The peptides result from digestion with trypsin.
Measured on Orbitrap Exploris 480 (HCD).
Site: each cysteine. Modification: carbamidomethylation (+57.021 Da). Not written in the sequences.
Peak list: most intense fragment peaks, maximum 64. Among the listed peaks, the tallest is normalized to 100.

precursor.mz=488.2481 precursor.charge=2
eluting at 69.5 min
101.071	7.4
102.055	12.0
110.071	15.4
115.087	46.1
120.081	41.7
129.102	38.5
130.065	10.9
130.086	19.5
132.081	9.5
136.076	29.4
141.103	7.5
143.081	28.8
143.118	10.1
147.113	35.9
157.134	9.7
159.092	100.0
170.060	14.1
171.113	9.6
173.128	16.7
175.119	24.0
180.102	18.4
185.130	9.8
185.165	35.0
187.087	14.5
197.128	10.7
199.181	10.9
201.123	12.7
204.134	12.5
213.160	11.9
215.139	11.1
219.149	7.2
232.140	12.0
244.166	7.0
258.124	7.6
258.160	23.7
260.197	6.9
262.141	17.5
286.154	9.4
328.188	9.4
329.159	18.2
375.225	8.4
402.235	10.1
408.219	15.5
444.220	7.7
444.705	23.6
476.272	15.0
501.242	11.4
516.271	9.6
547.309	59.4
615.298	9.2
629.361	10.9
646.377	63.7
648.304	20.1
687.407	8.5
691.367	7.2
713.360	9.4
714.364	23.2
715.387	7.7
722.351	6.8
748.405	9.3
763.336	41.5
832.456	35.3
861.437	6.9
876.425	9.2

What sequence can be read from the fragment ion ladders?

A precursor at m/z 488.2481 with charge 2+ means a neutral mass of 974.482 Da.

y ladder, starting at 19.018 for water plus a proton, read from the C-terminus:
y1 175.119: +156.101 = R
y2 232.140: +57.021 = G
y4 444.220: +212.080 = a gap, perhaps D + P
y5 501.242: +57.022 = G
y6 648.304: +147.062 = F
y7 763.336: +115.032 = D
y8 876.425: +113.089 = L/I
Final y -> MH+: 99.06 = V

b series | from N-terminus | start H+ (1.007):
b2 213.160: +212.153 = a gap, perhaps L/I + V
b3 328.188: +115.028 = D

What the steps support is VLDFG<212.080>GR; they leave the rest open. Read L as L or I.

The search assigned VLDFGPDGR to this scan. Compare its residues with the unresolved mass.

The gap of 212.080 is PD, calculated 212.080.
The peptide's calculated mass is 974.482 Da.

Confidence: secure, 99%
Fragment ions:
175.119: y1+
232.140: y2+
444.220: y4+
501.242: y5+
648.304: y6+
763.336: y7+
876.425: y8+
213.160: b2+
328.188: b3+
329.159: y3-H2O+
185.165: a2+
120.081: immonium F